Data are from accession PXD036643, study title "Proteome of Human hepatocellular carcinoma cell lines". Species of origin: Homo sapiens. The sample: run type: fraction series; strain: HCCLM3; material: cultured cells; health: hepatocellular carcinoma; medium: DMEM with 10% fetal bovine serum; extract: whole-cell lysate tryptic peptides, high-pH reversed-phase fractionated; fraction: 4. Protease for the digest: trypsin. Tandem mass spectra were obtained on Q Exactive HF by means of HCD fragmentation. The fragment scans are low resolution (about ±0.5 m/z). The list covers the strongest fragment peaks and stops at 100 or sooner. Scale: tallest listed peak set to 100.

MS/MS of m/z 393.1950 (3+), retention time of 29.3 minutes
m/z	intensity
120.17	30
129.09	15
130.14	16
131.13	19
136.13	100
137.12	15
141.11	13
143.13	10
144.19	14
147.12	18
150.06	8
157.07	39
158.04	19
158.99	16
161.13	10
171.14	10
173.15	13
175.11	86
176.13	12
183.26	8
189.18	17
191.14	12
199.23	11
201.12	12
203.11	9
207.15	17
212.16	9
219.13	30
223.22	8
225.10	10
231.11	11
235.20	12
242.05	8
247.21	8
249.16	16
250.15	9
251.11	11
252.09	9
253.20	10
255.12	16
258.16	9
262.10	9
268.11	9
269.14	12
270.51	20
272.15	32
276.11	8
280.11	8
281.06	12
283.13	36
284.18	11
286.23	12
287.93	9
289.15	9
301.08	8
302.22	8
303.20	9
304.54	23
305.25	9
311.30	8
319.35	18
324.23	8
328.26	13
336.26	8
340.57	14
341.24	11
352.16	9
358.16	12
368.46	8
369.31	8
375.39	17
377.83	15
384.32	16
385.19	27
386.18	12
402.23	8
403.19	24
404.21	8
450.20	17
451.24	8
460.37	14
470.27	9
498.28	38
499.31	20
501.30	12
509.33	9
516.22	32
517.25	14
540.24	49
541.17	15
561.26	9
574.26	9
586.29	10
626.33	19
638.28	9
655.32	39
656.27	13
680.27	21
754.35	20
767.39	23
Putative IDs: {"IYFVDHNNR": "confident"}
Modifications: none | Molecular formula: C53H76N16O15 | Share of listed intensity explained: 34% | Backbone bonds with an ion: 6 of 8 | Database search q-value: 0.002 | Source protein: E3 ubiquitin-protein ligase SMURF1 (SMURF1, Q9HCE7) | Protein's organism: Homo sapiens | Observed mass: 1176.563 Da | Order not fixed by the main ion series: I1-F3
Matched peaks:
| m/z | ion |
|---|---|
| 136.13 | imm(Y) |
| 157.07 | y1-H2O |
| 175.11 | y1 |
| 219.13 | y5+++ |
| 249.16 | a2 |
| 272.15 | y2-NH3 |
| 289.15 | y2 |
| 328.26 | y5++ |
| 377.83 | y6++ |
| 385.19 | y3-H2O |
| 403.19 | y3 |
| 404.21 | y3 M+1 |
| 540.24 | y4 |
| 541.17 | y4 M+1 |
| 638.28 | b5 |
| 655.32 | y5 |
| 656.27 | y5 M+1 |
| 754.35 | y6 |